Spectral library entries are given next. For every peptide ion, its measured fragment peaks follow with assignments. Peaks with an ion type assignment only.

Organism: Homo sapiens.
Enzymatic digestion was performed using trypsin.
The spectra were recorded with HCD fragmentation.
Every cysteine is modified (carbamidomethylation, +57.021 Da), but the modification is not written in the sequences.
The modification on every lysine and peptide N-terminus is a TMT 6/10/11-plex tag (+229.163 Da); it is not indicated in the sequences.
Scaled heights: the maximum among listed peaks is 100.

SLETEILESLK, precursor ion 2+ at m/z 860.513
102.055(3%) <imm E>,
230.170(100%) <cleaved tag>,
243.134(3%) <internal LE>,
289.207(11%) <a1>,
317.202(34%) <b1>,
376.276(54%) <y1>,
402.291(8%) <a2>,
430.287(18%) <b2>,
489.360(15%) <y2>,
531.335(11%) <a3>,
559.329(25%) <b3>,
576.392(26%) <y3>,
660.377(14%) <b4>,
705.435(17%) <y4>,
761.424(7%) <a5>,
771.408(5%) <b5-H2O>,
789.419(48%) <b5>,
818.519(18%) <y5>,
902.503(25%) <b6>,
931.602(12%) <y6>,
1015.588(12%) <b7>,
1016.590(12%) <b7 13C>,
1060.645(5%) <y7>,
1144.630(7%) <b8>,
1161.695(7%) <y8>,
1162.696(8%) <y8 13C>,
1231.664(6%) <b9>,
1232.661(6%) <b9 13C>,
1290.733(3%) <y9>
Chance of being right: 99%